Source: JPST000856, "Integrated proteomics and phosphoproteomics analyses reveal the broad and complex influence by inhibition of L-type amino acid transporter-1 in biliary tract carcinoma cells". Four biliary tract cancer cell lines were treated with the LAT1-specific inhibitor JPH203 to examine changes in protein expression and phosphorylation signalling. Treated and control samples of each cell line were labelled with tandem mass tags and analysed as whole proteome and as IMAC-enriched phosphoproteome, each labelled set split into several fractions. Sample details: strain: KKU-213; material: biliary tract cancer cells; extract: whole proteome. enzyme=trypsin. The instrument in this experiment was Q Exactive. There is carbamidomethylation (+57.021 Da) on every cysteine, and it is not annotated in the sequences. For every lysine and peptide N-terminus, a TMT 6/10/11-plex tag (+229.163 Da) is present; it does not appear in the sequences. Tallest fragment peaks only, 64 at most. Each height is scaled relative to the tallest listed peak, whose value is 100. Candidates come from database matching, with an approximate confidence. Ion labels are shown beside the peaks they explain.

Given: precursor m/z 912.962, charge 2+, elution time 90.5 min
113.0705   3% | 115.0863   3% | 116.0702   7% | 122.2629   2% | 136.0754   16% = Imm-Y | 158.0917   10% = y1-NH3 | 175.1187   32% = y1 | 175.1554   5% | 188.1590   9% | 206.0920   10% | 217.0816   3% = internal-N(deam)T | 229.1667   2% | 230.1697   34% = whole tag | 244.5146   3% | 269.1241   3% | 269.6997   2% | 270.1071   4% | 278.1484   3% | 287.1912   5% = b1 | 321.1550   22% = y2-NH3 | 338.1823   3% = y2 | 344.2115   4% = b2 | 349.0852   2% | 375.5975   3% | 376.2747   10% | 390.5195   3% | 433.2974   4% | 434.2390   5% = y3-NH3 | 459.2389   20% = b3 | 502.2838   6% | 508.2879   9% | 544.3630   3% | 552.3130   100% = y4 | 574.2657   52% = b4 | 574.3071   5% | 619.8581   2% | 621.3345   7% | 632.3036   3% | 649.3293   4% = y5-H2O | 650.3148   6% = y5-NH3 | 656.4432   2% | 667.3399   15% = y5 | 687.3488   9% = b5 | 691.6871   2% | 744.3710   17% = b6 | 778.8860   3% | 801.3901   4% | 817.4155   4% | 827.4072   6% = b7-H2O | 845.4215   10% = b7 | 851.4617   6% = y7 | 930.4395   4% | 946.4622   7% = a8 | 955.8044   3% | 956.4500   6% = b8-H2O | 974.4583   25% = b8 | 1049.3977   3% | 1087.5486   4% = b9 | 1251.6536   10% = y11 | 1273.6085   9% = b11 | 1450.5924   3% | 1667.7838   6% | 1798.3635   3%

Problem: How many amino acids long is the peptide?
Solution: Peptide length = 15 residues.

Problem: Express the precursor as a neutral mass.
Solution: 1823.909 Da = 2 × (m/z − 1.00728).

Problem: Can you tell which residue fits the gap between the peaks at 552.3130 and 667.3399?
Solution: The peaks are 115.0269 apart, matching asparagine (N) with deamidation with residue mass 115.0269.

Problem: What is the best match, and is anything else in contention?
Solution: GGDDLGTEIAN(deam)TLYR [very strong, 99%]